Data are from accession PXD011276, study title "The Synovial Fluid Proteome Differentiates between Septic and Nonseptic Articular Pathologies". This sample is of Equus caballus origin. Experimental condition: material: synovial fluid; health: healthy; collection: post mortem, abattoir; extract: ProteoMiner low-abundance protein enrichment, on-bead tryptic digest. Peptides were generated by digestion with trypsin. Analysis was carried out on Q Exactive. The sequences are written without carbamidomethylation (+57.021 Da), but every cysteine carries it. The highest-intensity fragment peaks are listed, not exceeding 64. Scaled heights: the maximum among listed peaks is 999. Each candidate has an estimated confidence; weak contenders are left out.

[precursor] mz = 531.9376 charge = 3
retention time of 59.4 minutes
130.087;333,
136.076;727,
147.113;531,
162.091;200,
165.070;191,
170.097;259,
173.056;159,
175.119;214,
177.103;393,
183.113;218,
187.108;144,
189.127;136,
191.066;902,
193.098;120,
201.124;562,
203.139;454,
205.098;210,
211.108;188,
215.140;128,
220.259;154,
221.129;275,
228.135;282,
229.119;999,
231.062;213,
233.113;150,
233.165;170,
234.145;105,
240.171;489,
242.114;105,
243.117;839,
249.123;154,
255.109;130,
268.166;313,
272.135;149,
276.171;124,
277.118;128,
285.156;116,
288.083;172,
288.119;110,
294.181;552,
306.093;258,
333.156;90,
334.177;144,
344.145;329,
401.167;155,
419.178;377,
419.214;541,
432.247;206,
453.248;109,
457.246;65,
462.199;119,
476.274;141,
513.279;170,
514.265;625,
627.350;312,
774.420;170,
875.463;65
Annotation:
147.113  y1
294.181  y2
457.246  y3
514.265  y4
627.350  y5
774.420  y6
875.463  y7
228.135  b2
285.156  b3
130.087  y1-NH3
276.171  y2-H2O
249.123  y4-NH3^2+
211.108  b2-NH3
288.119  ESA internal
333.156  QGF internal
334.177  LGY internal
462.199  QGFE internal
136.076  imm. Y
Best hit: VQGFESATFLGYFK (99%)
Calculated mass: 1592.7875 Da; Error: +2.2 ppm; Share of listed intensity explained: 30%; Order not shown by the fragments: V1-Q2, F4-A7